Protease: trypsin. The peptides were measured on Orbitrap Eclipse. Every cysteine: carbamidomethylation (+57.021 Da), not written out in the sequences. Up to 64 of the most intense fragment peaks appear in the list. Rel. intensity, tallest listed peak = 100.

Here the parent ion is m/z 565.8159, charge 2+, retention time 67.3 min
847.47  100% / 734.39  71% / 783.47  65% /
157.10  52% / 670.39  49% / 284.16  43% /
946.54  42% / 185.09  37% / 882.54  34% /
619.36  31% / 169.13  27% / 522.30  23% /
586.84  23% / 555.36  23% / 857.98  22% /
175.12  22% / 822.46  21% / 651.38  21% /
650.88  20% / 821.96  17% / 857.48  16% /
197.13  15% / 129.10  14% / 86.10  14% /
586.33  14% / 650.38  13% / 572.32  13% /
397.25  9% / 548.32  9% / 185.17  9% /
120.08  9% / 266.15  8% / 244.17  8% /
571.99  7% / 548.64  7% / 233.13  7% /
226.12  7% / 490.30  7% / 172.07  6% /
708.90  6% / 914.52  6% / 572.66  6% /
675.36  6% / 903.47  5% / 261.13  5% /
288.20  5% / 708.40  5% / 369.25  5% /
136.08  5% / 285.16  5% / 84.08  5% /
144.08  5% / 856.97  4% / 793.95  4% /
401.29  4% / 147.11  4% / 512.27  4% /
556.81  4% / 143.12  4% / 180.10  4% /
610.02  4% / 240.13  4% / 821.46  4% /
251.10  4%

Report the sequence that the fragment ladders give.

Neutral precursor mass: 1129.617 Da, from m/z 565.8159 at charge 2+.

Starting from water plus a proton (19.018), the y series reads from the C-terminus:
y1 175.12: +156.10 = R
y2 288.20: +113.08 = L/I
y3 401.29: +113.09 = L/I
y4 548.32: +147.03 = M(+15.99)
y5 619.36: +71.04 = A
y6 734.39: +115.03 = D
y7 847.47: +113.08 = L/I
y8 946.54: +99.07 = V
Step from the last y ion to MH+: 184.08 = possibly P + S (order not shown)

From the N-terminus, the b series, with one proton (1.007) as its origin:
b2 185.09: +184.08 = possibly P + S (order not shown)
b3 284.16: +99.07 = V
b4 397.25: +113.09 = L/I
b5 512.27: +115.02 = D

Together the steps give <gap 184.08>VLDAM[+15.9949]LLR, with each open stretch written as its mass. L stands for leucine or isoleucine, which have the same mass.

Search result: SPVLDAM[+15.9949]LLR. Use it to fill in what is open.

SP weighs 184.085, for the gap of 184.08.
Total: 1129.617 Da calculated, 1129.617 Da from the precursor.

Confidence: 0.99
Identified fragments:
ion	m/z
y7	847.47
y6	734.39
y7-64	783.47
a2	157.10
y6-64	670.39
b3	284.16
y8	946.54
b2	185.09
y8-64	882.54
y5	619.36
internal PV-28	169.13
y9^2	522.30
y5-64	555.36
y1	175.12
internal PV	197.13
L/I immonium	86.10
b4	397.25
y4	548.32
b3-18	266.15
internal M[+15.9949]L-28	233.13
y9-64^2	490.30
internal M[+15.9949]L	261.13
y2	288.20
a4	369.25
y3	401.29
b5	512.27
parent-18^2	556.81